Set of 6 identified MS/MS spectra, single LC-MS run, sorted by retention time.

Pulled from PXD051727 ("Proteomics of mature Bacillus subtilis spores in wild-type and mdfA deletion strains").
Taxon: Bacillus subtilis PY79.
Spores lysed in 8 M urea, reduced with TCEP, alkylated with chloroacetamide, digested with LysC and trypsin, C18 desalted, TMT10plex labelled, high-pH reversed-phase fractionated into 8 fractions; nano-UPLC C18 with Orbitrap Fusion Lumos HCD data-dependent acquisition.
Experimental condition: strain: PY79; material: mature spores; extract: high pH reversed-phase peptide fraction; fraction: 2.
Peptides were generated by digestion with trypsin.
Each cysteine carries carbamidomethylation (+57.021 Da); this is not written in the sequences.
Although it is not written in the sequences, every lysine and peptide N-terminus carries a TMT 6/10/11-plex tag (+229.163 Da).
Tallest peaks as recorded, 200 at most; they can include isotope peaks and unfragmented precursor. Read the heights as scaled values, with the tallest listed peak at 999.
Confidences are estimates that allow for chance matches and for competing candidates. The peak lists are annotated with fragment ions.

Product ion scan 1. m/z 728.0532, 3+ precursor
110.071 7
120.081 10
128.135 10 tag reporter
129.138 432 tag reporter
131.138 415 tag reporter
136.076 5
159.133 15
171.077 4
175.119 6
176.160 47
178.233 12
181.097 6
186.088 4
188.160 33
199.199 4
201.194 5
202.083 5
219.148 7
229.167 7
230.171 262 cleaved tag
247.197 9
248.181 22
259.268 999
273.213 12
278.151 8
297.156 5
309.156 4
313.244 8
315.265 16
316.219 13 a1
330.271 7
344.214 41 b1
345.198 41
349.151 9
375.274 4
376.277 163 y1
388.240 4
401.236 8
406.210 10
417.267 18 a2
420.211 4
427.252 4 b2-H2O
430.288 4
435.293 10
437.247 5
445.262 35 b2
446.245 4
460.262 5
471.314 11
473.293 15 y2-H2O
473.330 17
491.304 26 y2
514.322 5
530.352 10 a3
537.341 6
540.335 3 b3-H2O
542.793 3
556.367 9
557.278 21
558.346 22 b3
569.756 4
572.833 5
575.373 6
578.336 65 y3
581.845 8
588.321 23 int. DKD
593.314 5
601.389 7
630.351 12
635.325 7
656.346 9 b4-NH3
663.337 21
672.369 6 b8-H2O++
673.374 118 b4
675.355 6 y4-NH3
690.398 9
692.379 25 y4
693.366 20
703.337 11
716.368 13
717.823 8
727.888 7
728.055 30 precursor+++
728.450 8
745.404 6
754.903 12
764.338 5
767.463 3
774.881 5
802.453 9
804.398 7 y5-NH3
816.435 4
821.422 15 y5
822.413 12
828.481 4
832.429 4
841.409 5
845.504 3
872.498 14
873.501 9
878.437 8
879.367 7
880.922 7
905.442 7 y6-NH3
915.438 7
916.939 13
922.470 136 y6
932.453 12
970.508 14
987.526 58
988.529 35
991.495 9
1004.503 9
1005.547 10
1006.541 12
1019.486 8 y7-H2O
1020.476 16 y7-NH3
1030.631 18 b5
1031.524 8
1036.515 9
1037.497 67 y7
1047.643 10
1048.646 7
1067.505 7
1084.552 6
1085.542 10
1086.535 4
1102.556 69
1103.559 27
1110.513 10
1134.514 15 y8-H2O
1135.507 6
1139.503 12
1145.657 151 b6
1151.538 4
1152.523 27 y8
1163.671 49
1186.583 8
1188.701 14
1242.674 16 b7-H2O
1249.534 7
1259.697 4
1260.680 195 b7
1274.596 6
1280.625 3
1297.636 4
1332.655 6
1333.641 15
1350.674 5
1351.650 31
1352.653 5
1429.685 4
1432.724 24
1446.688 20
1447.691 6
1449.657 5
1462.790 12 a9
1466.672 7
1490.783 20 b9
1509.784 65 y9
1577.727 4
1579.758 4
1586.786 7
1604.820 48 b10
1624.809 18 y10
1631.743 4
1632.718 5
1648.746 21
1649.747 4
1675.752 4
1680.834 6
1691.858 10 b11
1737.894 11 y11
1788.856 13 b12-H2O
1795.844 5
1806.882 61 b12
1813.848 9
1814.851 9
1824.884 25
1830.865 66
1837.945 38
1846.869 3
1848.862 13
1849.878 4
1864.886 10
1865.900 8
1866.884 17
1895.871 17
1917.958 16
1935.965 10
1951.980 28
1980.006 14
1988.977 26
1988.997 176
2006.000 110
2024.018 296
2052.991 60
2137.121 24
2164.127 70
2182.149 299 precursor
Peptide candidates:
  NTLDKDN[+0.9840]TENSDK (98%)

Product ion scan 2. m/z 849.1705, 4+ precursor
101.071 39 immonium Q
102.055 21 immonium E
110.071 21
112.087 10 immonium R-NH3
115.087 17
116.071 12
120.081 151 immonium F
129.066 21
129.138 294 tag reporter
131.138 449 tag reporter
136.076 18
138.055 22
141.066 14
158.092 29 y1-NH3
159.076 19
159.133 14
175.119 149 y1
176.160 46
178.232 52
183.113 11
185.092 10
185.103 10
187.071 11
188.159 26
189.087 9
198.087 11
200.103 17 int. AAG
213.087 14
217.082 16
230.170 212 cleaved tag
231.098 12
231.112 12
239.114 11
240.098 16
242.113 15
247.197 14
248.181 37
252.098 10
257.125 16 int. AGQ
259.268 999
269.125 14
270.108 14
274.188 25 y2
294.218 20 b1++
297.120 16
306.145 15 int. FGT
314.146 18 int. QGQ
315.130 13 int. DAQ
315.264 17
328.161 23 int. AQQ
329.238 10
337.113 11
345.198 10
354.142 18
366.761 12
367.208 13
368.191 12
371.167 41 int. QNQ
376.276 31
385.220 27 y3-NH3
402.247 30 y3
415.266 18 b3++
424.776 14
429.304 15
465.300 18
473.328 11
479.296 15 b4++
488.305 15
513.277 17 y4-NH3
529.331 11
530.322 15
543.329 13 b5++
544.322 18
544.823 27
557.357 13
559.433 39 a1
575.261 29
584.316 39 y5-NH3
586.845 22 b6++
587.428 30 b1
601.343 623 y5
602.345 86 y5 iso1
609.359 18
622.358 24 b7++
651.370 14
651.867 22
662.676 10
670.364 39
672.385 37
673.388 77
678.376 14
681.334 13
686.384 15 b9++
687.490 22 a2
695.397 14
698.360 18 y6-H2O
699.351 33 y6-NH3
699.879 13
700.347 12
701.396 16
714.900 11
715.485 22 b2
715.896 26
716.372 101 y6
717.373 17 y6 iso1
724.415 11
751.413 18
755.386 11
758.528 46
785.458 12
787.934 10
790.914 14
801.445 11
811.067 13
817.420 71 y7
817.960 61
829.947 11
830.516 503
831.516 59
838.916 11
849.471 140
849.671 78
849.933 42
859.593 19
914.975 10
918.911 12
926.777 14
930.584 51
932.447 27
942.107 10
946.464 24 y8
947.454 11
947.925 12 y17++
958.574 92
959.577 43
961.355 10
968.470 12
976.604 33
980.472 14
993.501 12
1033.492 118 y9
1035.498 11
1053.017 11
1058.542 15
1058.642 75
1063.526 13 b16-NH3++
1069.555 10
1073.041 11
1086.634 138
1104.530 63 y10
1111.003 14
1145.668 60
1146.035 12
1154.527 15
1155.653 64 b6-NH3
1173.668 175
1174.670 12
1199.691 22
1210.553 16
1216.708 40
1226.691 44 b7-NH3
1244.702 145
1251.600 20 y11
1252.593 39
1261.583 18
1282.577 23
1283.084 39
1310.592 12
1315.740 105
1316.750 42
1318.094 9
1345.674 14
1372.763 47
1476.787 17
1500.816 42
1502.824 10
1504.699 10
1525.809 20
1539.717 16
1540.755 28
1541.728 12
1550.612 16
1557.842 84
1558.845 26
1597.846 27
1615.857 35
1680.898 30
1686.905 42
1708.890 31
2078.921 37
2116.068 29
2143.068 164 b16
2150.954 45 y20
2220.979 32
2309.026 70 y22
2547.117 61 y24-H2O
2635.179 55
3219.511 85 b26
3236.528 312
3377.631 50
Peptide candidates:
  KQNQQSAAGQGQFGTEFASETDAQQVR, carrying an aluminium ion in place of three protons (+23.958 Da) at an undetermined site (90%)

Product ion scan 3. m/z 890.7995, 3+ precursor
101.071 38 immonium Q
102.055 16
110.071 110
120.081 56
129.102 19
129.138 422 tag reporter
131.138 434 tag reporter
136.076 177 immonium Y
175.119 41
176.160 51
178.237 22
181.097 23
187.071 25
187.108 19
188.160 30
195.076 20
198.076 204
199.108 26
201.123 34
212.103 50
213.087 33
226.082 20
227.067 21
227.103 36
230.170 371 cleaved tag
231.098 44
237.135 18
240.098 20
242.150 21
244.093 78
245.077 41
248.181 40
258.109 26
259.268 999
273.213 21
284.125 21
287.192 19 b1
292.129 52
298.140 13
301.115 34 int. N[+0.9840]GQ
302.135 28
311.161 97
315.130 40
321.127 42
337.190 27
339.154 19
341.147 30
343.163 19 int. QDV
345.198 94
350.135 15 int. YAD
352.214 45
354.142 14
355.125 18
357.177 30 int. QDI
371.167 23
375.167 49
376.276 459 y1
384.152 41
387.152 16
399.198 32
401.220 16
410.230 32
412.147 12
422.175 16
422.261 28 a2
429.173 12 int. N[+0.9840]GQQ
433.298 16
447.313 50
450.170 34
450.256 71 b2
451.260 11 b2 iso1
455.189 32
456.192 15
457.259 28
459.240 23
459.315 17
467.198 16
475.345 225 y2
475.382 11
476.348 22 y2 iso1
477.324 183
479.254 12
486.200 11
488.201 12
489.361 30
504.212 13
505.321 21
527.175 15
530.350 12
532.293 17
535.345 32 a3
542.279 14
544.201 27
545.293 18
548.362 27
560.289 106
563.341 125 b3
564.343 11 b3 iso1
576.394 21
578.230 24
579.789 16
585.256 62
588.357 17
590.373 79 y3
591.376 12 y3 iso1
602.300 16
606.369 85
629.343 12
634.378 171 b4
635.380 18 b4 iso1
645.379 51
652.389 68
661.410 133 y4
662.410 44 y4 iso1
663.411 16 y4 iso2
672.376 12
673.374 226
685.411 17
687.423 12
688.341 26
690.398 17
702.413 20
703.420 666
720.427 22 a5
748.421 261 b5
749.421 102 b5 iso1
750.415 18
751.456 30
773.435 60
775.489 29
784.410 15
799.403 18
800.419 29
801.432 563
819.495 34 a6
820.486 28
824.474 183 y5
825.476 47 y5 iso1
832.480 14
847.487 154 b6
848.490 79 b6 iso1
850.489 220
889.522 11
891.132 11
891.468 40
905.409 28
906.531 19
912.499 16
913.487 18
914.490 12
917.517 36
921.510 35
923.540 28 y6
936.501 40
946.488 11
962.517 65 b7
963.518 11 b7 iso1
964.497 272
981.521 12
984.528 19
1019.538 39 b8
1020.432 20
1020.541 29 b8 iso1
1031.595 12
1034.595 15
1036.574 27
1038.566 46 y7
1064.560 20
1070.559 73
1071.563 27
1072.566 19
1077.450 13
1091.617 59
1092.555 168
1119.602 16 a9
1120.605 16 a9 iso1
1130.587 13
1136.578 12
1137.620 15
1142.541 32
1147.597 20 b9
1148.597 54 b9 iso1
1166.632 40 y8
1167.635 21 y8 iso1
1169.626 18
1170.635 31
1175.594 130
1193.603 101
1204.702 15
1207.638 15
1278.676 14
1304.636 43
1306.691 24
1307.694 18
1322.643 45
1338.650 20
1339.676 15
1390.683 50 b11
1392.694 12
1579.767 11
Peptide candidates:
  GYLANVN[+0.9840]GQQDIQDVYADVK at M+1 (90%)

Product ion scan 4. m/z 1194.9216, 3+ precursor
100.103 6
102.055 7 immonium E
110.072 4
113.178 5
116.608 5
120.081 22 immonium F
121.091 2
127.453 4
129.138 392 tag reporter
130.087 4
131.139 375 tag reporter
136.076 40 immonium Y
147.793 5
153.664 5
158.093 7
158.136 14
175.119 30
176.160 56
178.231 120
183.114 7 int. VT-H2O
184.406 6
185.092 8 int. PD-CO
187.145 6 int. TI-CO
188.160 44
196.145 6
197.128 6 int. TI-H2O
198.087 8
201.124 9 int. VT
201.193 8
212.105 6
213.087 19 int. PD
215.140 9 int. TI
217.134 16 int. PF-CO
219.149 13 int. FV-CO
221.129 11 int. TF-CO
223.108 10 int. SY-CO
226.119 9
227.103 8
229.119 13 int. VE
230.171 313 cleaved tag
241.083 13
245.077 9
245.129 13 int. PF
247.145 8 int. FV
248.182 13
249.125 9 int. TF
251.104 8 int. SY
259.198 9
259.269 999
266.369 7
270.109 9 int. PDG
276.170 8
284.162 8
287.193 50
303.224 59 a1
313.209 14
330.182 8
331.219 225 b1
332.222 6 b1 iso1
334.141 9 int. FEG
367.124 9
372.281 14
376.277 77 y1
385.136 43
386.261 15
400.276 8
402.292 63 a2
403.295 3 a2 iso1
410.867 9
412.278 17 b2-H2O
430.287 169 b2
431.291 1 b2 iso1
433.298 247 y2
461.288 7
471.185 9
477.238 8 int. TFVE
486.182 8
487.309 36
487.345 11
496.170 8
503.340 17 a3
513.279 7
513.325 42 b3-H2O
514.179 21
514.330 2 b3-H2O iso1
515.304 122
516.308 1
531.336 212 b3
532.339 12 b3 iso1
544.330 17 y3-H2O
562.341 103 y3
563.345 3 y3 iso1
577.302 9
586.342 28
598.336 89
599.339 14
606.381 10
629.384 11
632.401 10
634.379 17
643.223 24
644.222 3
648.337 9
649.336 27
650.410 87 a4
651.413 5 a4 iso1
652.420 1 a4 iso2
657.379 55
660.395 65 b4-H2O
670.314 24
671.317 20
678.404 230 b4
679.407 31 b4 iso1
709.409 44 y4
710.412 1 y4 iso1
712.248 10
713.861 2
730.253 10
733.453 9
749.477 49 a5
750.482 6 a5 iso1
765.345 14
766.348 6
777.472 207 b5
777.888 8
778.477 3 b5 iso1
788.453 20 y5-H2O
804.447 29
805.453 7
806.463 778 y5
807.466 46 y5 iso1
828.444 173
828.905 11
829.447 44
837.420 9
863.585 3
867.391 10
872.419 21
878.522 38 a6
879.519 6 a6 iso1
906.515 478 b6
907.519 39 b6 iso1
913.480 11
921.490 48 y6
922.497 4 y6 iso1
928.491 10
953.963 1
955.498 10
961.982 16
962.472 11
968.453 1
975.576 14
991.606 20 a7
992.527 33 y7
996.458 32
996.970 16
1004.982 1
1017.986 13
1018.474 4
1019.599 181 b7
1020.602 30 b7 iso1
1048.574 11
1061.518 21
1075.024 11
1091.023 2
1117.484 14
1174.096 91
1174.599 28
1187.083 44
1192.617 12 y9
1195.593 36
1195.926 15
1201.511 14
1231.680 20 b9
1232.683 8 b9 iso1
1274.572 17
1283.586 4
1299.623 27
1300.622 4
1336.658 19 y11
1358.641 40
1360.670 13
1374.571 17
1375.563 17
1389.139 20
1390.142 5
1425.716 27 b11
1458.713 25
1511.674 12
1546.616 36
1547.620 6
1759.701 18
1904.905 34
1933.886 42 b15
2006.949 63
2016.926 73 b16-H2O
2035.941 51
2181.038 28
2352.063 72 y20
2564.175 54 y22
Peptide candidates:
  TVTFVELPDGDEESYTIVGSAEADPFEGK and a sodium ion in place of a proton (+21.982 Da), position not fixed by the fragments (90%)

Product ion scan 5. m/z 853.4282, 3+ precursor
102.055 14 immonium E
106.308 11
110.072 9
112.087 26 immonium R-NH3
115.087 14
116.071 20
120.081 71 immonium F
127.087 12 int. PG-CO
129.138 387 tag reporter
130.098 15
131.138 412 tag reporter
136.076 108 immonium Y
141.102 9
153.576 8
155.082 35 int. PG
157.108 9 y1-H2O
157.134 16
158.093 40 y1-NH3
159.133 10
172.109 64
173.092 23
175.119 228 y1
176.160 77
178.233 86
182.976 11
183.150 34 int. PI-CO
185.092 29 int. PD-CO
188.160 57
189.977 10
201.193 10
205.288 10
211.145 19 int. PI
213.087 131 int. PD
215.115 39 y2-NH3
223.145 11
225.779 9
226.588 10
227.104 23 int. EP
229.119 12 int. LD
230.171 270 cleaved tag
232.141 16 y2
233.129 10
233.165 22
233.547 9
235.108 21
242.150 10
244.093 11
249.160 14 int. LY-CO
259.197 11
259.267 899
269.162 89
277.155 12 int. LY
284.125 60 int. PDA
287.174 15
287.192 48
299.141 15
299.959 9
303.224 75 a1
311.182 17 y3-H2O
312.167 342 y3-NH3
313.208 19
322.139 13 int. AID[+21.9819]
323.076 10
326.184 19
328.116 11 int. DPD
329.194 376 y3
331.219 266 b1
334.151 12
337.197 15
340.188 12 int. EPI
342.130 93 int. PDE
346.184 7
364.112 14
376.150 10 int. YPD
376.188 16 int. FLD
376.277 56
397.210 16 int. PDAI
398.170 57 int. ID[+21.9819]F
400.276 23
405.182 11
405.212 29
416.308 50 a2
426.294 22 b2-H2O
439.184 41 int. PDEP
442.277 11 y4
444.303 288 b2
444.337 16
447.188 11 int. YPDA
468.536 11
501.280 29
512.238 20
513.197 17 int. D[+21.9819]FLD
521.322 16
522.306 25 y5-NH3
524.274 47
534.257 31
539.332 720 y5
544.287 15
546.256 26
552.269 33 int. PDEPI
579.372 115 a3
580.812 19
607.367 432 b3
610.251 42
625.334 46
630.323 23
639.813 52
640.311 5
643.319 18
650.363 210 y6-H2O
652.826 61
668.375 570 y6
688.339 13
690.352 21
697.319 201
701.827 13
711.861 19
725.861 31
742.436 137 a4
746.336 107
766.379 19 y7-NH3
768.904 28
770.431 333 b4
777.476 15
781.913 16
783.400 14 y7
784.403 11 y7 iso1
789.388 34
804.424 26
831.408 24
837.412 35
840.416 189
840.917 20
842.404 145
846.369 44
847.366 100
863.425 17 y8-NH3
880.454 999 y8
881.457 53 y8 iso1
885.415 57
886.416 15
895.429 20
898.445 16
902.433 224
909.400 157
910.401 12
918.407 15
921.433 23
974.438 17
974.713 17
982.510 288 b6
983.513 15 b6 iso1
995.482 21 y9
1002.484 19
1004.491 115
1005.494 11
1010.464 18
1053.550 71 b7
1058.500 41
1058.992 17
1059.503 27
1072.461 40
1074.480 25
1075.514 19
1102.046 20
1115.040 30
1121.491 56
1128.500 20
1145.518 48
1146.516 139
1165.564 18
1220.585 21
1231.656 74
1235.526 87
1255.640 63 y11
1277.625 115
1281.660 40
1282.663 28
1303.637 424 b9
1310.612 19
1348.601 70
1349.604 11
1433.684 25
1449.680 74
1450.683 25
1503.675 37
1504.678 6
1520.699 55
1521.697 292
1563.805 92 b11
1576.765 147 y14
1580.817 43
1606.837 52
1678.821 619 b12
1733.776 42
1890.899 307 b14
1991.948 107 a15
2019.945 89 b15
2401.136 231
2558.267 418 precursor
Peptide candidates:
  TLYYPDAIDFLDPDEPIPGR + a sodium ion in place of a proton (+21.982 Da) (site open) (90%)

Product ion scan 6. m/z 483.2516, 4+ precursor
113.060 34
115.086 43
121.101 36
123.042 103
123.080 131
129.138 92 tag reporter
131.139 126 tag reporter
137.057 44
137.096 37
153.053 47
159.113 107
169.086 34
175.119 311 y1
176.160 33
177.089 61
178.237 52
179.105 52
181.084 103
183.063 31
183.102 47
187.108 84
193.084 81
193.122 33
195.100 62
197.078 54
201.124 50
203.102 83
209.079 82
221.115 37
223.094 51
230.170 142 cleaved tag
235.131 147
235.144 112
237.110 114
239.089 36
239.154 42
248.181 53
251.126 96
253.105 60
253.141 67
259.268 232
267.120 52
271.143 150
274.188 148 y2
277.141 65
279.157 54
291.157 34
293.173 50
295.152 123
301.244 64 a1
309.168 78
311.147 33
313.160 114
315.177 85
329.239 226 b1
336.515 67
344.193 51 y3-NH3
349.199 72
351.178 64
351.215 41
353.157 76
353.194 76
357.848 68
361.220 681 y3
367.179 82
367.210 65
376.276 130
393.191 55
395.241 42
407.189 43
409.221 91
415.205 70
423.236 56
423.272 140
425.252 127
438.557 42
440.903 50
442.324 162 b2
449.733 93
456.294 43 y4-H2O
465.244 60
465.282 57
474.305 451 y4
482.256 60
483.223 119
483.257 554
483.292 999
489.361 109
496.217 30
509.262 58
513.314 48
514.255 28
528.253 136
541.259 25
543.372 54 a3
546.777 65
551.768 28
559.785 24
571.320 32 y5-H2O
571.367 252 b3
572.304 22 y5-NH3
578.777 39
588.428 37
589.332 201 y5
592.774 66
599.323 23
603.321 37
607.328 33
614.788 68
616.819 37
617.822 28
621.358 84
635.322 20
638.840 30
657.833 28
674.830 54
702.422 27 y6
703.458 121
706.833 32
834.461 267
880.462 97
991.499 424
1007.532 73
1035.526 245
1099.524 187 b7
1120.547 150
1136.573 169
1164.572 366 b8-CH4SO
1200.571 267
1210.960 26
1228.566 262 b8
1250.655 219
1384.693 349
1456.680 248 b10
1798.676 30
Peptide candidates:
  VLEM[+15.9949]TIEELDLSVR plus a potassium ion in place of a proton (+37.956 Da), site not determined (90%)